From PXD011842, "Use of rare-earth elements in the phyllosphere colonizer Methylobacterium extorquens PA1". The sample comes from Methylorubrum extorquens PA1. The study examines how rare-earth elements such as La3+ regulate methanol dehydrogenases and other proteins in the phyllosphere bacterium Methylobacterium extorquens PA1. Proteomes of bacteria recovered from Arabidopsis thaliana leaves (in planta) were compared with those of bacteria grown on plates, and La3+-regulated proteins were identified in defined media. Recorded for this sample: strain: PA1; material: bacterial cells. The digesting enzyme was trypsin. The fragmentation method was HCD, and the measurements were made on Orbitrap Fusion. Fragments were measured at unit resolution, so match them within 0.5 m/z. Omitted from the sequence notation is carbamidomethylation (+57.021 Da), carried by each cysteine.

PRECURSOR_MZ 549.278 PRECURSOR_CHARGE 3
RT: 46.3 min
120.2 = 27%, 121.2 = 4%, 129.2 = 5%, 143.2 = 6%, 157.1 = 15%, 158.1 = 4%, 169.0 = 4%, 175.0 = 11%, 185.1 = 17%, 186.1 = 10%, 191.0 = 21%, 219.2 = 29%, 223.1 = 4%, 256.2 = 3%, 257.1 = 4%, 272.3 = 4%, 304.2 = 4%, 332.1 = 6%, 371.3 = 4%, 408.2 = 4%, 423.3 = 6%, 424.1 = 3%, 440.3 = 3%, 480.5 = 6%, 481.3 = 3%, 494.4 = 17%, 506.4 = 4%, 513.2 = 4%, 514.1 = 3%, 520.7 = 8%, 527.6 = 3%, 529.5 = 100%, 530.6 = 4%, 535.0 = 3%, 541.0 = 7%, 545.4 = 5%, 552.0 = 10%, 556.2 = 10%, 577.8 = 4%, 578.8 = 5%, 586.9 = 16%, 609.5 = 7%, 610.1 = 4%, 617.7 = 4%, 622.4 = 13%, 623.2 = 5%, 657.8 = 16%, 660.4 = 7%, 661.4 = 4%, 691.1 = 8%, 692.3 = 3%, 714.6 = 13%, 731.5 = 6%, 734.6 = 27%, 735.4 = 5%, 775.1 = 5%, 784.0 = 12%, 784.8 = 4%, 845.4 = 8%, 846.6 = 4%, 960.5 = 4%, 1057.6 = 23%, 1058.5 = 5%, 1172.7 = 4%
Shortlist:
1. FALAADPDNADLKER (99%)
PTMs: none | Formula: C71H112N20O25 | Calculated mass: 1644.8107 Da | Bond coverage: 11 of 14 | Source protein: Hydroxyacylglutathione hydrolase (gloB, A0AAX3W9S5) | Organism: Methylorubrum extorquens | Neutral mass: 1644.812 Da
Peaks accounted for: 120.2 (immonium F), 157.1 (y1-H2O+), 175.0 (y1+), 191.0 (a2+), 219.2 (b2+), 332.1 (b3+), 423.3 (y7++), 520.7 (y9-H2O++ or y9-NH3++), 529.5 (y9++), 545.4 (y4+), 586.9 (y10++), 622.4 (y11++), 657.8 (y12++), 660.4 (y5+), 661.4 (y5+ isotope), 714.6 (y13++), 731.5 (y6+), 845.4 (y7+), 960.5 (y8+), 1057.6 (y9+), 1058.5 (y9+ isotope), 1172.7 (y10+)